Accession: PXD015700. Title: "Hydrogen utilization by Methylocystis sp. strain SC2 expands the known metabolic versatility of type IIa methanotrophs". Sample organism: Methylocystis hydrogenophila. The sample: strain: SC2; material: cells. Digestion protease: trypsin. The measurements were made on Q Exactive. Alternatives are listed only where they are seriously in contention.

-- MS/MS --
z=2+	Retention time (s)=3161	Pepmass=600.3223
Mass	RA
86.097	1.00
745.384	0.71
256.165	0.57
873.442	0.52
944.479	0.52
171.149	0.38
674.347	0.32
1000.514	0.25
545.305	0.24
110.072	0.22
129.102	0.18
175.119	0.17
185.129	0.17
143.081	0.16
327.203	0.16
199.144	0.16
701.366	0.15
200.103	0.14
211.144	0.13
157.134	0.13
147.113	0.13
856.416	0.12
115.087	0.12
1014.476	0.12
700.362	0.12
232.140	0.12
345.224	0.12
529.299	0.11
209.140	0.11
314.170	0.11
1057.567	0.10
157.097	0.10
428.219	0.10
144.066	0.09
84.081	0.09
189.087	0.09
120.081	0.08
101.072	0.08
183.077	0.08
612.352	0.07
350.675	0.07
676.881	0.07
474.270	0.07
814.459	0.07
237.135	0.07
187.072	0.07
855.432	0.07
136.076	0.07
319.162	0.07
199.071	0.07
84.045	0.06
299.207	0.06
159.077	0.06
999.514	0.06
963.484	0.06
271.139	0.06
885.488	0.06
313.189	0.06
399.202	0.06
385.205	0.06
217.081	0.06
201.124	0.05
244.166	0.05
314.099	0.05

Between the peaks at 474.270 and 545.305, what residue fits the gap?
A difference of 71.035 is observed; it matches alanine (A), residue mass 71.037.

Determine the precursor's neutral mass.
The neutral mass is 1198.630 Da, from (m/z − 1.00728) × 2.

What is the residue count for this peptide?
Residues: 12.

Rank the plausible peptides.
AALAQAEAELGR, 99%

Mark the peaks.
175.119 is y_1, 232.140 is y_2, 345.224 is y_3, 474.270 is y_4, 545.305 is y_5, 674.347 is y_6, 745.384 is y_7, 873.442 is y_8, 944.479 is y_9, 1057.567 is y_10, 143.081 is b_2, 256.165 is b_3, 327.203 is b_4, 856.416 is y_8-NH3, 428.219 is y_8-H2O(2+), 115.087 is a_2, 299.207 is a_4, 157.134 is int. AL-CO, 185.129 is int. AL, 200.103 is int. AQ, 271.139 is int. AQA, 313.189 is int. LAQ, 314.170 is int. AEL, 84.045 is immonium E-H2O, 86.097 is immonium L/I, 101.072 is immonium Q

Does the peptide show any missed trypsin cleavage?
Missed sites: 0.

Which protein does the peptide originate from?
HlyD family efflux transporter periplasmic adaptor subunit (EHO51_13625, A0A3G8M6R4, Methylocystis rosea), residues 91 to 102 (shared; other genes: 1).

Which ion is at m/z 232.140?
m/z 232.140 is due to y_2, that is, the last 2 residues (GR), charge 1+.

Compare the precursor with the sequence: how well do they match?
From the calculated m/z, 600.3226, an error of -0.5 ppm follows.